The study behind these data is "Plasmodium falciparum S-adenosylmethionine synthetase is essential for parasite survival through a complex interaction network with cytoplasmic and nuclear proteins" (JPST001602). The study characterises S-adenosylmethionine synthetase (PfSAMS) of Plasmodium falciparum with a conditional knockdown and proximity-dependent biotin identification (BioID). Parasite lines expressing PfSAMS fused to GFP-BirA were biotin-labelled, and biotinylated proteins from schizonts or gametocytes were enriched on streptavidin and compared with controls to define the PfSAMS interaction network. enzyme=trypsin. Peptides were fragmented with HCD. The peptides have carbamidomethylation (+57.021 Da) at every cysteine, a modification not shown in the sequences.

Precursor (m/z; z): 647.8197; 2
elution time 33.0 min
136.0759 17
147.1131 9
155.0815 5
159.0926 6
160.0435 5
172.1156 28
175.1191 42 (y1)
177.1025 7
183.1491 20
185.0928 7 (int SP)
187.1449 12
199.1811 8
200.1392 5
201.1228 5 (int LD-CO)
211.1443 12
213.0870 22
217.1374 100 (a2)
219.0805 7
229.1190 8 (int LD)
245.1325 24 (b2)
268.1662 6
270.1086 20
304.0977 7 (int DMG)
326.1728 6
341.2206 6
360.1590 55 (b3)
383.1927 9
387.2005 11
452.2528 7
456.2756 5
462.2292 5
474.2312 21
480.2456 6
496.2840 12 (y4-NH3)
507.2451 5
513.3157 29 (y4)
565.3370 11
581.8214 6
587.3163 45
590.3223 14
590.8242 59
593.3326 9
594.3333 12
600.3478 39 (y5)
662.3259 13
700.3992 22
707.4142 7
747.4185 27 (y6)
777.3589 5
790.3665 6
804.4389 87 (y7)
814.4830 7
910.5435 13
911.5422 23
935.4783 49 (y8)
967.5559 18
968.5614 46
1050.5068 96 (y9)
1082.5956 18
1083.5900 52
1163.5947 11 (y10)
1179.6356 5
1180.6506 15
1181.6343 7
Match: MLDMGFSPQIR 0.99
Modifications: none | Formula: C56H91N15O16S2 | Backbone bonds with an ion: 8 of 10 | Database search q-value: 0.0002 | Precursor neutral mass: 1293.625 Da
Probable second peptide in the scan: LPDGPLILSPDR [z=2] - b2 at 211.1443; b3 at 326.1728; b4 at 383.1927; y3 at 387.2005; y4 at 474.2312; b5 at 480.2456; y5 at 587.3163; b6 at 593.3326; y6 at 700.3992; y8 at 910.5435; y9 at 967.5559; y11 at 1179.6356